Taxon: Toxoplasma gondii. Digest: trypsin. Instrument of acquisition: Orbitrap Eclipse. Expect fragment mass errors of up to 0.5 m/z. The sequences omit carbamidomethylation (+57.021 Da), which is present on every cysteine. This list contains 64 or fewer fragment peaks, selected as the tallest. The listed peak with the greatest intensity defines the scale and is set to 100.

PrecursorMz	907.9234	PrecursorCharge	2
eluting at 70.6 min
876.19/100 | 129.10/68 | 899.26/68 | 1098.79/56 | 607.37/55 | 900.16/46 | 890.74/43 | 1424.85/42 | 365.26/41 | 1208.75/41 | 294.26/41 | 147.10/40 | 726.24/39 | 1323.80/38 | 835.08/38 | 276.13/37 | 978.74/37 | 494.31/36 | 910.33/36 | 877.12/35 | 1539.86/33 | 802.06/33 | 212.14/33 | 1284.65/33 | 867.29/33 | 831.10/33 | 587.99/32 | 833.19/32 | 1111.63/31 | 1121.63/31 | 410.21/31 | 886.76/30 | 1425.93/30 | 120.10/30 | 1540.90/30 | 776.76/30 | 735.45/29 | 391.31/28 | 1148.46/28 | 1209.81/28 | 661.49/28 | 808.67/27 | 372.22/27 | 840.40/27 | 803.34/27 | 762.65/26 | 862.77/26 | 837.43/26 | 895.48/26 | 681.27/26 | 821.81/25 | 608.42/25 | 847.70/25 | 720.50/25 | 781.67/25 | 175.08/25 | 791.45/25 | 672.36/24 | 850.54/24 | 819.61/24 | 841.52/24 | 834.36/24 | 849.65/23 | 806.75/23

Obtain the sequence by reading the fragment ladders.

From precursor m/z 907.9234 and charge 2+, the neutral mass comes to 1813.832 Da.

The y-ion series, read from the C-terminus, with a start of 19.018 (water plus a proton):
y1 147.10: +128.08 = K/Q
y2 294.26: +147.16 = F
y3 365.26: +71.00 = A
y4 494.31: +129.05 = E
y6 720.50: +226.19 = possibly E + P, or L/I + L/I
y7 849.65: +129.15 = E
y8 978.74: +129.09 = E
y10 1208.75: +230.01 = possibly D + D, or E + T, or M + V
y11 1323.80: +115.05 = D
y12 1424.85: +101.05 = T
y13 1539.86: +115.01 = D
How far from the last y ion to MH+? 274.98 = possibly C(+57.02) + D, or F + K/Q, or K/Q + M(+15.99)

Stepping through the b ions from the N-terminus, beginning from a proton (1.007):
b2 276.13: +275.12 = possibly C(+57.02) + D, or F + K/Q, or K/Q + M(+15.99)
b3 391.31: +115.18 = D
b 837.43: +446.12 = an unresolved gap

Sequence with mass gaps: <gap 275.12>DTD<gap 230.01>EE<gap 226.19>EAF(K/Q).

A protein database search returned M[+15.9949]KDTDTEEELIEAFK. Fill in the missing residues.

- M[+15.9949]K: calculated 275.130, observed 275.12
- TE: calculated 230.090, observed 230.01
- LI: calculated 226.168, observed 226.19
Total: 1813.829 Da calculated, 1813.832 Da from the precursor.

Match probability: 0.99
Annotated peaks:
147.10 → y1
294.26 → y2
365.26 → y3
494.31 → y4
720.50 → y6
849.65 → y7
978.74 → y8
1208.75 → y10
1323.80 → y11
1424.85 → y12
1539.86 → y13
276.13 → b2
391.31 → b3
837.43 → b7
661.49 → b11++
129.10 → y1-H2O
819.61 → b7-H2O
607.37 → b5 or y5
899.26 → precursor-H2O++
1209.81 → y10 isotope
1425.93 → y12 isotope
1540.90 → y13 isotope